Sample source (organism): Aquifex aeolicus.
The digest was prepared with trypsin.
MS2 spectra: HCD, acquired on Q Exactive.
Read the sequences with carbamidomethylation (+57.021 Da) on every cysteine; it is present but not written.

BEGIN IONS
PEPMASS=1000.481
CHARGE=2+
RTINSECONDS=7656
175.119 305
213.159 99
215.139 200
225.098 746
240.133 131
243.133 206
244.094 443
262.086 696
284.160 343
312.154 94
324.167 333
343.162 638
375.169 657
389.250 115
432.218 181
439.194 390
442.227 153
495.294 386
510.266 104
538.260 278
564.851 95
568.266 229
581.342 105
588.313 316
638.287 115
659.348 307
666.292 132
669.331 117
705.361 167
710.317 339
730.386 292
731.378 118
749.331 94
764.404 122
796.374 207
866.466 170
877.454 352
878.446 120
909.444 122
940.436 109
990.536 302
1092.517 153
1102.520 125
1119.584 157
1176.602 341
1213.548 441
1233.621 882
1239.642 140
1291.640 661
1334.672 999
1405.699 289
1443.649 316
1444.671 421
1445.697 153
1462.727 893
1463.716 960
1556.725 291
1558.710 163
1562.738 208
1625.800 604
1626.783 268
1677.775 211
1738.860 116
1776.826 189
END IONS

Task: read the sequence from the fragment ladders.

Precursor record: m/z 1000.481 | charge 2+ | neutral mass 1998.947 Da.

y ladder from the C-terminus, baseline water + proton = 19.018:
y1 175.119: +156.101 = R
y? 432.218: +257.099 = possibly A + W, or C(+57.02) + P, or E + Q
y? 588.313: +156.095 = possibly R, or G + V
y? 659.348: +71.035 = A
y? 730.386: +71.038 = A
y? 877.454: +147.068 = F
y? 990.536: +113.082 = L/I
y? 1119.584: +129.048 = E
y? 1176.602: +57.018 = G
y? 1233.621: +57.019 = G
y? 1334.672: +101.051 = T
y? 1405.699: +71.027 = A
y? 1462.727: +57.028 = G
y? 1625.800: +163.073 = Y
Beyond the last y ion, up to the whole peptide (MH+): 374.15 = a stretch that the mass alone does not identify

Reading the b ions from the N-terminus, with a proton (1.007) as the start:
b2 262.086: +261.079 = possibly C(+57.02) + T, or M(+15.99) + N
b3 375.169: +113.083 = L/I
b? 666.292: +291.123 = possibly Q + Y

The steps fix {261.079}LYGATGGELFAA{156.095}{257.099}R, where a mass stands for residues that they leave open. L = Leu or Ile.

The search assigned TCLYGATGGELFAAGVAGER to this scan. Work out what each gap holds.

- TC[Carbamidomethyl]: calculated 261.078, observed 261.079
- GV: calculated 156.090, observed 156.095
- AGE: calculated 257.101, observed 257.099
Total: 1998.947 Da calculated, 1998.947 Da from the precursor.

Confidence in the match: near certain, 99%
Fragment matches:
y1: 175.119
internal-EL-CO: 215.139
internal-EL: 243.133
internal-GGE: 244.094
b2: 262.086
b3: 375.169
y4: 432.218
y6: 588.313
y7: 659.348
b6: 666.292
y8: 730.386
b7-H2O: 749.331
y9: 877.454
y10: 990.536
y11: 1119.584
y12: 1176.602
y13: 1233.621
y14: 1334.672
y15: 1405.699
y16-NH3: 1445.697
y16: 1462.727
y17: 1625.800
y18: 1738.860